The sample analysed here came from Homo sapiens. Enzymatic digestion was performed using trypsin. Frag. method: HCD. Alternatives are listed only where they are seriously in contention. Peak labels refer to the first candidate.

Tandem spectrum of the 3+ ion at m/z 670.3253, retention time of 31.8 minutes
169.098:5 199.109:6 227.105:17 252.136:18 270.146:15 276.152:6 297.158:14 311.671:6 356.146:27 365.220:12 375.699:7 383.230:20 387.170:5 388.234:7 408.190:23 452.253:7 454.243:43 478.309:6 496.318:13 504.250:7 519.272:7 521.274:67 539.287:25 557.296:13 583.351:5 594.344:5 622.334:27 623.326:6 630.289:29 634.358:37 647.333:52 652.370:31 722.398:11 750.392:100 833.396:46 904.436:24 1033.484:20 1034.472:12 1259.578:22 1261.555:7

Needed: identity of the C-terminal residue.
R, that is, arginine.

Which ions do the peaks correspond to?
388.234 → y4
519.272 → y5
647.333 → y7
833.396 → y9
904.436 → y10
1033.484 → y11
1259.578 → y13
630.289 → y13²⁺
454.243 → b4
276.152 → b5²⁺
622.334 → b6
311.671 → b6²⁺
750.392 → b7
375.699 → b7²⁺
722.398 → a7
169.098 → int(PA)
199.109 → int(EP-CO)
227.105 → int(EP)
297.158 → int(PAQ)
356.146 → int(PEE)

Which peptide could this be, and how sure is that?
REPAPAQPEEAGEGAMAAAR
Probability: 0.99

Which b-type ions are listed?
b4, b5, b6 and b7.

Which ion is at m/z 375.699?
m/z 375.699 is labelled b7²⁺, which refers to the first 7 residues (REPAPAQ), charge 2+.

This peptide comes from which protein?
EP300-interacting inhibitor of differentiation 2 (EID2, Q8N6I1), residues 32 to 51.

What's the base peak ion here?
That peak, m/z 750.392, is b7: the first 7 residues (REPAPAQ), charge 1+.